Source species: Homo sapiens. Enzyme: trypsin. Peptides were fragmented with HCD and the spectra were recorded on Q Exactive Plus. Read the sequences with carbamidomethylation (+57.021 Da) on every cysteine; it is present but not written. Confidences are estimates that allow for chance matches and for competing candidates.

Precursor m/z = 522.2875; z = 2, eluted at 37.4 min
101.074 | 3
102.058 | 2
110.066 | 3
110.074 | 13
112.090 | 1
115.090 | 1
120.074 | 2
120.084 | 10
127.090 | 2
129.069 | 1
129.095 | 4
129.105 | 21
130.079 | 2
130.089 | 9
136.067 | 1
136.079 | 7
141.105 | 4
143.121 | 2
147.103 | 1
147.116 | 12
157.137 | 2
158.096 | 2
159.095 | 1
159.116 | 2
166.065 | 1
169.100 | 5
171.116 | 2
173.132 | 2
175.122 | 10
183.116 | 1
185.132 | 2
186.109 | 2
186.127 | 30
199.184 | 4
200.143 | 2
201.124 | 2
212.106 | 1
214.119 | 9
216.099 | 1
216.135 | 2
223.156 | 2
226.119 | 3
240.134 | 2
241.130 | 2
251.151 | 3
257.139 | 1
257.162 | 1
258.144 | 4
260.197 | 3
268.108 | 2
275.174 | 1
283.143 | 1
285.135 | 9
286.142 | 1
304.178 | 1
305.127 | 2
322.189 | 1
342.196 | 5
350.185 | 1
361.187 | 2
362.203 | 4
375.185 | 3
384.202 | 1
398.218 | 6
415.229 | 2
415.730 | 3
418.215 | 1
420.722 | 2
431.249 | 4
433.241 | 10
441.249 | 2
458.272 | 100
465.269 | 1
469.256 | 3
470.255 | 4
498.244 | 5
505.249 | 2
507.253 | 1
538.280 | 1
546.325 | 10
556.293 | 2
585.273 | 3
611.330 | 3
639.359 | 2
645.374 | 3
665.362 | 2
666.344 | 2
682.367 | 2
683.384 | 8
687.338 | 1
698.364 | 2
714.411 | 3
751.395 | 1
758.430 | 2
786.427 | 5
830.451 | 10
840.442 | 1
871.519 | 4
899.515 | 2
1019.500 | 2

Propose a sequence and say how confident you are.
#1 NVFHIASQK (0.99)

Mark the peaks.
y2	275.17
y3	362.20
y4	433.24
y5	546.33
y6	683.38
y6²⁺	342.20
y7	830.45
y7²⁺	415.73
y8²⁺	465.27
b2	214.12
b3	361.19
b4	498.24
b5	611.33
b6	682.37
y2-H2O	257.16
y2-NH3	258.14
y4-H2O	415.23
b7-H2O	751.40
int. HIA	322.19
int. VFH	384.20
int. FHI	398.22
int. FHIA	469.26

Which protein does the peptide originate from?
Ribosomal biogenesis factor (RBIS, Q8N0T1), residues 13 to 21.